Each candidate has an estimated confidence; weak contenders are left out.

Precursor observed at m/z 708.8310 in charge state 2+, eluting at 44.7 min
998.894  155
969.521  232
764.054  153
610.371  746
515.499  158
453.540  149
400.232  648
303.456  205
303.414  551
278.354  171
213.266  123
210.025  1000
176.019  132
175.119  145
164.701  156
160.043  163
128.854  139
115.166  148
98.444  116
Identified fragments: y1 +R (175.119) | y3 +PQ (400.232) | y5 +PL (610.371) | y9 (969.521)
Best hit: MDNSGNSTPLPQR
Conf.: 0.90
Intensity explained: 33%
Bond coverage: 4 of 12
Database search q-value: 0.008
Measured neutral mass: 1415.647 Da
Residues whose order the peaks leave open: M1-S4, G5-T8, P9-L10, P11-Q12

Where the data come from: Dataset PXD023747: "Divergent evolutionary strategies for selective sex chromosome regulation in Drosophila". Sample: Drosophila virilis. Experimental condition: treatment: FLAG pull-down of MSL2vir-FLAG; extract: anti-FLAG affinity purification, on-bead tryptic digest. Digest: trypsin. The measurements used Q Exactive HF as the mass spectrometer and HCD for fragmentation.